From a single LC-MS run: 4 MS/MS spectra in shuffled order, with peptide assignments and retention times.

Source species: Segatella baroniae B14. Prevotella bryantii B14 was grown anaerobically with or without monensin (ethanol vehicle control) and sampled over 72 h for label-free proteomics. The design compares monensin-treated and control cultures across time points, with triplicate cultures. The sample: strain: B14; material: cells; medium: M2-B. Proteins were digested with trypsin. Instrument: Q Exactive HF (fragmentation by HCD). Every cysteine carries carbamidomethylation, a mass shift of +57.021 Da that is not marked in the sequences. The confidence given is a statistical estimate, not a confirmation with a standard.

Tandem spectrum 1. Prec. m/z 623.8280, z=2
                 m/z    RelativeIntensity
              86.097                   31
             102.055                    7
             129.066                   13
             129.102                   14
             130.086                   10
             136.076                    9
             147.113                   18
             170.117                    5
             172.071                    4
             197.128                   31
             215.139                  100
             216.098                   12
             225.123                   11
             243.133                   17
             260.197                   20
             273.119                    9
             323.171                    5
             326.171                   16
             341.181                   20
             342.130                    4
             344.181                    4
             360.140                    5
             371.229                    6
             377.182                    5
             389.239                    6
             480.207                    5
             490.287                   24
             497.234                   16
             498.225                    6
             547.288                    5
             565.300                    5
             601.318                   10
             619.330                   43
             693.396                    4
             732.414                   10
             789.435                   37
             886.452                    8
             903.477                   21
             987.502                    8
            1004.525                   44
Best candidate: EITNGIETELK (very high)
Ion assignments: 215.14: a(2); 1004.53: y(9); 619.33: y(5); 789.44: y(7); 86.10: imm. L/I; 490.29: y(4); 903.48: y(8); 260.20: y(2); 147.11: y(1); 243.13: b(2); 326.17: b(3)-18; 497.23: b(5)-18; 129.10: y(1)-18; 216.10: TN internal; 225.12: b(2)-18; 601.32: y(5)-18; 732.41: y(6); 130.09: y(1)-17; 273.12: TNG internal; 987.50: y(9)-17; 886.45: y(8)-17; 102.06: a(1); 371.23: y(3)-18; 389.24: y(3); 360.14: ETE internal; 172.07: NG internal; 344.18: b(3); 342.13: ETE-18 internal
Recorded at 52.9 min

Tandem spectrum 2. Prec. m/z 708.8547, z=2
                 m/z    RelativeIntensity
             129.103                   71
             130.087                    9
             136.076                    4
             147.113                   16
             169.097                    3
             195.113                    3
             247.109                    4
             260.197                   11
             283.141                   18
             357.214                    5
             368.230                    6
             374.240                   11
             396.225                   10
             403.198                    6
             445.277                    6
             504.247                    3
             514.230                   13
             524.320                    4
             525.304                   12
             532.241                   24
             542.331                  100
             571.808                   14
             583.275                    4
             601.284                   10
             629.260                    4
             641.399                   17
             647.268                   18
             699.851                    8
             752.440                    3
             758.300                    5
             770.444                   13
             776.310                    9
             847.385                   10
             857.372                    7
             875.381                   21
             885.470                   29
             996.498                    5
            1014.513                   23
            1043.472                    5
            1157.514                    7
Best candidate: (-17.03)-QYKEDEVPANLK (very high)
Ion assignments: 542.33: y(5); 129.10: y(1)-18; 885.47: y(8); 532.24: b(4); 1014.51: y(9); 875.38: b(7); 647.27: b(5); 283.14: PAN internal; 641.40: y(6); 147.11: y(1); 571.81: y(10)^2; 514.23: b(4)-18; 770.44: y(7); 525.30: y(5)-17; 374.24: y(3); 260.20: y(2); 847.39: a(7); 396.23: PANL internal; 130.09: y(1)-17; 776.31: b(6); 699.85: p-18^2; 1157.51: b(10); 857.37: b(7)-18; 403.20: b(3); 445.28: y(4); 1043.47: b(9); 758.30: b(6)-18; 996.50: y(9)-18; 357.21: y(3)-17; 247.11: a(2); 629.26: b(5)-18; 136.08: imm. Y; 504.25: a(4); 169.10: PA internal
Recorded at 49.0 min

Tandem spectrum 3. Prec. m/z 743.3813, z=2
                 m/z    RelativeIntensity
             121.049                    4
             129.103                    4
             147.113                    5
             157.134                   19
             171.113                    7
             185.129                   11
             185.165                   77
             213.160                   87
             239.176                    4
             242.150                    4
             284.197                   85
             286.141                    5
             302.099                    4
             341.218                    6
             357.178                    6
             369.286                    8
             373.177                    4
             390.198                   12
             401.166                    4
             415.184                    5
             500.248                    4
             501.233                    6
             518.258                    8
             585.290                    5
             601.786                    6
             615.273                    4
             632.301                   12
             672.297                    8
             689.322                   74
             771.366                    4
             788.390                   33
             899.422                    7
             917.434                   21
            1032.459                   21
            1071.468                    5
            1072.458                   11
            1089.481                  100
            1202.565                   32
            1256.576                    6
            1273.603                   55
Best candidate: IVALGDEVGNQNEK (very high)
Ion assignments: 1089.48: y(10); 213.16: b(2); 284.20: b(3); 185.17: a(2); 689.32: y(6); 1273.60: y(12); 788.39: y(7); 1202.57: y(11); 917.43: y(8); 1032.46: y(9); 157.13: AL-28 internal; 632.30: y(5); 390.20: y(3); 1072.46: y(10)-17; 185.13: AL internal; 672.30: y(6)-17; 518.26: y(4); 899.42: y(8)-18; 171.11: VA internal; 501.23: y(4)-17; 357.18: ALGD internal; 601.79: y(11)^2; 1256.58: y(12)-17; 341.22: VALG internal; 286.14: LGD internal; 415.18: LGDE internal; 1071.47: y(10)-18; 147.11: y(1); 302.10: GDE internal; 129.10: y(1)-18; 771.37: y(7)-17; 401.17: GDEV internal; 500.25: y(4)-18; 615.27: y(5)-17; 242.15: ALG internal
Recorded at 47.9 min

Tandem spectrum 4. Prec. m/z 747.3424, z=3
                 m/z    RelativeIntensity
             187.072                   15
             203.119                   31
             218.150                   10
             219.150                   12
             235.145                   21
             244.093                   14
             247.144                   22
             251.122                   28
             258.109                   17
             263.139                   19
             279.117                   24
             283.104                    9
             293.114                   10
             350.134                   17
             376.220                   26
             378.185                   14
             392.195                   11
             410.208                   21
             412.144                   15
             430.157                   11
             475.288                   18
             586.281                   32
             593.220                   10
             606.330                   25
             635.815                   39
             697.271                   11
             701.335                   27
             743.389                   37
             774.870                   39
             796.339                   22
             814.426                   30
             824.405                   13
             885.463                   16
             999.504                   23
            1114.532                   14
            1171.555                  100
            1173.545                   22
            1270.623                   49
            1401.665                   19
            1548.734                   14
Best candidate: GDAGEYVFMVGDNAAHMVGTAK (very high)
Ion assignments: 1171.56: y(12); 1270.62: y(13); 635.82: y(13)^2; 774.87: y(15)^2; 743.39: y(7); 586.28: y(12)^2; 814.43: y(8); 251.12: FM-28 internal; 701.34: y(14)^2; 376.22: y(4); 606.33: y(6); 279.12: FM internal; 999.50: y(10); 247.14: VF internal; 410.21: YVF internal; 235.15: YV-28 internal; 263.14: YV internal; 1401.67: y(14); 475.29: y(5); 350.13: GEY internal; 258.11: AGE internal; 885.46: y(9); 187.07: DA internal; 412.14: b(5)-18; 244.09: b(3); 1114.53: y(11); 378.19: VFM internal; 1548.73: y(15); 824.41: y(16)^2; 219.15: VF-28 internal; 430.16: b(5); 293.11: EY internal; 218.15: y(2); 593.22: b(6); 283.10: b(4)-18
Recorded at 73.6 min